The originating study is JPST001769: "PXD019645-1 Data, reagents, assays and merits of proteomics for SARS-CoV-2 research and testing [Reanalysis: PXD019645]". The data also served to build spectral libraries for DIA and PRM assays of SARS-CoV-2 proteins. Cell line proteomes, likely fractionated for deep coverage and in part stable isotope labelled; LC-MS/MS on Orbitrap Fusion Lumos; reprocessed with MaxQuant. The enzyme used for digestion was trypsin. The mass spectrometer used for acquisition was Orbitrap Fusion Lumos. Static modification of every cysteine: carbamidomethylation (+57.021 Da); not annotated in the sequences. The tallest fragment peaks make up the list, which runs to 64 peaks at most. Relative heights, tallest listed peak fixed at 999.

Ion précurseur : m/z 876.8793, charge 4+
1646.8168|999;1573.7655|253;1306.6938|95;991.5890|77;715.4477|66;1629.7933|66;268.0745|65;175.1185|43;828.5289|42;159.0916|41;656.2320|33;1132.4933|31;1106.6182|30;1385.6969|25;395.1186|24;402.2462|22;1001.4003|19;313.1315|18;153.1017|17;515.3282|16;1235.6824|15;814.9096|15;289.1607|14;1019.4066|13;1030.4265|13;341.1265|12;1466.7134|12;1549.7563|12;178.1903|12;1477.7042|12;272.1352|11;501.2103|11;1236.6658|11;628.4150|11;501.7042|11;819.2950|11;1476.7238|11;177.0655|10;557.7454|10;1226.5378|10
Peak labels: 175.1185 = y1 +R, 1030.4265 = y8, 159.0916 = imm. W
Peptide call: GGLWDDDDAPRPSQFEEDLALM(ox)EEMEAEHR (0.55)
Precursor neutral mass: 3503.488 Da